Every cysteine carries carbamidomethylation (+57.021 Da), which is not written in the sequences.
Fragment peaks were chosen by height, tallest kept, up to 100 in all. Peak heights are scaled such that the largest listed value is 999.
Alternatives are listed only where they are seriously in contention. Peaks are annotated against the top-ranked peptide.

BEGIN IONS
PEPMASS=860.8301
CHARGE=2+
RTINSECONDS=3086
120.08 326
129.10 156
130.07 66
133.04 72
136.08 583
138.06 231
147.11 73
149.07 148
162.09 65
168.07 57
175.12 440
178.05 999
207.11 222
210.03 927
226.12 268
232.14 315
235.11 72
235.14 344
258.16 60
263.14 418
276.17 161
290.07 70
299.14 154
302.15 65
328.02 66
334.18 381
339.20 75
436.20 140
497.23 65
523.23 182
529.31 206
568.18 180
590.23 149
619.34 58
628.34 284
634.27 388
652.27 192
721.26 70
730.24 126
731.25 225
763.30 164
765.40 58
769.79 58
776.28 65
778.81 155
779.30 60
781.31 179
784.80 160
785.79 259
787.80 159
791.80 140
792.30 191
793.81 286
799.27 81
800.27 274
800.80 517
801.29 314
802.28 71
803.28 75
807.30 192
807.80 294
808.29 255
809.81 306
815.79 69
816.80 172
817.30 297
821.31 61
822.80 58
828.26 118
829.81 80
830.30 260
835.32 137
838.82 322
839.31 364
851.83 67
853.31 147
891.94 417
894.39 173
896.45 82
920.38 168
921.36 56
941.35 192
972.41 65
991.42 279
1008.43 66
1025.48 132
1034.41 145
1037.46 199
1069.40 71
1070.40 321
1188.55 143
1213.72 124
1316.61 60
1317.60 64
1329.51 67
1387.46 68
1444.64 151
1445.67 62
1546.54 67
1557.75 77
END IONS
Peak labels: -
Top candidate: unassigned
Precursor neutral mass: 1719.646 Da

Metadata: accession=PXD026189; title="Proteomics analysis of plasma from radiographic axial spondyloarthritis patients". The sample originates from Homo sapiens. Proteins were proteolysed with trypsin. MS/MS acquired on Q Exactive HF.